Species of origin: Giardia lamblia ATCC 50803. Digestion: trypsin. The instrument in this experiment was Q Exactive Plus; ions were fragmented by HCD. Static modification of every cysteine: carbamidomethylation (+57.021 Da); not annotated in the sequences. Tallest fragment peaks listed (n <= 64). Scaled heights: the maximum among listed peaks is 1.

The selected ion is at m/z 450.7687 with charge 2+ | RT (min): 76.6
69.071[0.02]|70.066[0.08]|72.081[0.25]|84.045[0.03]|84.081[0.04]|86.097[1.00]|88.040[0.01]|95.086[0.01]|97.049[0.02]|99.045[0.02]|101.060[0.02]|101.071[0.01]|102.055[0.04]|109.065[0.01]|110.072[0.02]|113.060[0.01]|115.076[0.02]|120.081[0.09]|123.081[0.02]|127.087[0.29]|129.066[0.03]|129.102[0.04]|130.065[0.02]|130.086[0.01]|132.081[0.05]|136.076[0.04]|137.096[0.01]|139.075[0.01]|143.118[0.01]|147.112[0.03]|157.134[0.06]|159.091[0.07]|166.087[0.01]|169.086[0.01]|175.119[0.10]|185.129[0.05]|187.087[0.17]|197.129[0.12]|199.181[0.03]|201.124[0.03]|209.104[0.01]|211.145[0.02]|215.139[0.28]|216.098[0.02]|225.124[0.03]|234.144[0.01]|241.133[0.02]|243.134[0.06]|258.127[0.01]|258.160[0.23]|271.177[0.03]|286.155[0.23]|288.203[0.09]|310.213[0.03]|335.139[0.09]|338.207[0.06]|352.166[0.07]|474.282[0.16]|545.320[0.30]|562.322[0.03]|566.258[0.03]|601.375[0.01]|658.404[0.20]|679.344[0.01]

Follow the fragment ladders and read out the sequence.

Given a precursor m/z of 450.7687 and a charge of 2+, the neutral mass equals 899.523 Da.

The y series goes from the C-terminus, and its starting value is water plus a proton (19.018):
y1 175.119: +156.101 = R
y2 288.203: +113.084 = L/I
y3 474.282: +186.079 = W
y4 545.320: +71.038 = A
y5 658.404: +113.084 = L/I
MH+ exceeds the last y ion by 242.13, corresponding to a gap that could be E + L/I, or K + N

Result: [gap 242.13]LAWLR, incomplete where a mass is shown. Read L as L or I.

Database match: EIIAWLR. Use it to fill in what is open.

EI accounts for the 242.13 gap (calc. 242.127).
Total: 899.523 Da calculated, 899.523 Da from the precursor.

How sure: high, 99%
Assigned peaks:
- imm. L/I, 86.097
- y4, 545.320
- a2, 215.139
- y5, 658.404
- y3, 474.282
- y1, 175.119
- y2, 288.203
- imm. W, 159.091
- internal IA-CO, 157.134
- b2, 243.134
- b3-H2O, 338.207
- internal IA, 185.129
- a1, 102.055
- b2-H2O, 225.124
- y2-NH3, 271.177
- imm. E-H2O, 84.045